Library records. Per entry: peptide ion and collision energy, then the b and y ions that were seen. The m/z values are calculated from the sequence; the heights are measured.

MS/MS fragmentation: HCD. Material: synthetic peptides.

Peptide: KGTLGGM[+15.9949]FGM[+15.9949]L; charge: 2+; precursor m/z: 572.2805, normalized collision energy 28
[132.102]=21 = y1
[186.124]=4 = b2
[279.137]=38 = y2
[287.171]=5 = b3
[331.171]=12 = b7(2+)
[336.159]=15 = y3
[400.255]=17 = b4
[404.705]=17 = b8(2+)
[433.215]=100 = b9(2+)
[457.277]=8 = b5
[483.227]=10 = y4
[506.733]=48 = b10(2+)
[514.298]=8 = b6
[630.263]=2 = y5
[661.334]=37 = b7
[687.284]=2 = y6
[744.305]=4 = y7
[808.402]=24 = b8
[857.390]=3 = y8
[865.424]=89 = b9
[1012.459]=33 = b10

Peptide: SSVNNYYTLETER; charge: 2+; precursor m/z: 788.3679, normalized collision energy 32
[175.071]=9 = b2
[175.119]=12 = y1
[274.140]=3 = b3
[304.162]=4 = y2
[388.183]=6 = b4
[405.209]=17 = y3
[502.226]=3 = b5
[534.252]=18 = y4
[647.336]=20 = y5
[665.289]=4 = b6
[748.384]=55 = y6
[911.447]=100 = y7
[1074.510]=38 = y8
[1171.527]=4 = b10
[1188.553]=27 = y9
[1302.596]=32 = y10
[1401.664]=3 = y11

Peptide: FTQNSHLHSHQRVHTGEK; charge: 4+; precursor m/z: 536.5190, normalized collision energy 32
[147.113]=12 = y1
[249.123]=14 = b2
[439.225]=9 = y11(3+)
[551.617]=8 = y14(3+)
[589.631]=33 = y15(3+)
[589.805]=19 = y10(2+)
[632.318]=38 = y16(3+)
[658.334]=18 = y11(2+)
[666.000]=100 = y17(3+)
[666.321]=87 = b17(3+)
[714.876]=13 = y12(2+)
[783.406]=10 = y13(2+)
[826.922]=12 = y14(2+)
[883.943]=17 = y15(2+)

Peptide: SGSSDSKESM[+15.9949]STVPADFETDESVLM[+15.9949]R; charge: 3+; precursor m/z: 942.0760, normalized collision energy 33
[145.061]=8 = b2
[175.119]=40 = y1
[232.093]=14 = b3
[322.154]=14 = y2
[434.152]=16 = b5
[435.238]=27 = y3
[506.698]=20 = b10(2+)
[521.184]=10 = b6
[534.307]=13 = y4
[550.214]=9 = b11(2+)
[621.339]=35 = y5
[649.279]=20 = b7
[750.381]=46 = y6
[763.346]=83 = y13(2+)
[778.321]=28 = b8
[865.408]=51 = y7
[966.456]=82 = y8
[1012.389]=23 = b10
[1095.499]=51 = y9
[1200.469]=15 = b12
[1242.567]=29 = y10
[1299.537]=44 = b13
[1357.594]=29 = y11
[1428.631]=19 = y12
[1525.684]=100 = y13

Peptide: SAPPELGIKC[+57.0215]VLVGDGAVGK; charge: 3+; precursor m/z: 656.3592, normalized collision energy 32
[147.113]=19 = y1
[159.076]=20 = b2
[204.134]=36 = y2
[256.129]=6 = b3
[303.203]=17 = y3
[351.693]=2 = y8(2+)
[374.240]=4 = y4
[408.235]=4 = y9(2+)
[431.261]=27 = y5
[546.288]=9 = y6
[595.309]=3 = b6
[601.832]=7 = y12(2+)
[603.310]=100 = y7
[686.884]=6 = y14(2+)
[702.378]=85 = y8
[743.427]=11 = y15(2+)
[765.414]=3 = b8
[807.948]=8 = y16(2+)
[815.462]=49 = y9
[856.474]=58 = y17(2+)
[905.001]=59 = y18(2+)
[914.531]=13 = y10
[1074.561]=9 = y11
[1202.656]=4 = y12
[1372.762]=2 = y14

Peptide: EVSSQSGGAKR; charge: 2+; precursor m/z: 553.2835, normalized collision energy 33
[175.119]=100 = y1
[229.118]=26 = b2
[316.150]=21 = b3
[395.712]=26 = y8(2+)
[790.417]=53 = y8
[931.448]=44 = b10

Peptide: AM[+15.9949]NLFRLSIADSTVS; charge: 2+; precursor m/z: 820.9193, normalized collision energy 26
[106.050]=3 = y1
[205.118]=31 = y2
[219.080]=17 = b2
[306.166]=6 = y3
[333.123]=11 = b3
[393.198]=5 = y4
[431.734]=2 = b7(2+)
[446.207]=17 = b4
[475.250]=10 = b8(2+)
[508.225]=5 = y5
[531.792]=15 = b9(2+)
[567.310]=30 = b10(2+)
[579.262]=9 = y6
[593.275]=4 = b5
[624.824]=100 = b11(2+)
[668.340]=24 = b12(2+)
[692.346]=12 = y7
[718.864]=12 = b13(2+)
[749.376]=13 = b6
[768.398]=7 = b14(2+)
[779.378]=2 = y8
[862.460]=19 = b7
[949.492]=22 = b8
[1048.563]=5 = y10
[1062.576]=61 = b9
[1133.614]=36 = b10
[1195.632]=10 = y11
[1248.641]=26 = b11
[1308.716]=2 = y12
[1335.673]=12 = b12
[1422.759]=5 = y13
[1436.720]=20 = b13